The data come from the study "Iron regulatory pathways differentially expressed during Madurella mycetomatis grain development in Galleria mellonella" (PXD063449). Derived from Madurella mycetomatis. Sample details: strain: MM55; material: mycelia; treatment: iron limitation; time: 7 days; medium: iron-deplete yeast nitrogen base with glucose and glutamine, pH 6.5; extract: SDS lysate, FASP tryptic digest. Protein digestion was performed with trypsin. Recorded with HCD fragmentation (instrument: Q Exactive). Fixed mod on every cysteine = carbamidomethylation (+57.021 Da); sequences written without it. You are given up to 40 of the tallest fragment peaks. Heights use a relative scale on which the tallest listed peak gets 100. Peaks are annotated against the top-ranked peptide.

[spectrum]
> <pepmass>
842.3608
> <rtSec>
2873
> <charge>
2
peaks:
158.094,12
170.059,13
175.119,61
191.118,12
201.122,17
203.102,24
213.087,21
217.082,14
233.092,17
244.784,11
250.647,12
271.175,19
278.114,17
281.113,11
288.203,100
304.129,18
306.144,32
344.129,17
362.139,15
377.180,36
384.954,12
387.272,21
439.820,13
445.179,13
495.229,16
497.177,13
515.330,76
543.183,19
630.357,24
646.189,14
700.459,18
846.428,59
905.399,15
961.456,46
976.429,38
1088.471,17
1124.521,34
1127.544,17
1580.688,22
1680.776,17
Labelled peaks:
- y1 +R, 175.119
- y2 +L, 288.203
- y3 +V, 387.272
- y5 +GA, 515.330
- y6 +D, 630.357
- y8 +SE, 846.428
- y9 +D, 961.456
- y10 +Y, 1124.521
- y1-NH3, 158.094
- y2-NH3, 271.175
- b5-NH3, 543.183
- a3, 304.129
- internal SE, 217.082
- internal YN, 278.114
Peptide candidates: {"(pyro)-QGYNNYDSEDGAVLR": "fairly confident"}
Modified residues: cyclisation to pyroglutamate on the N-terminus | Formula: C71H102N20O28 | Mass error: -6.1 ppm | Explained intensity: 53% | Bonds covered: 8 of 14 | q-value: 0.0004 | Taxon: Madurella mycetomatis | Residues whose order the peaks leave open: Q1-N5, S8-E9, G11-A12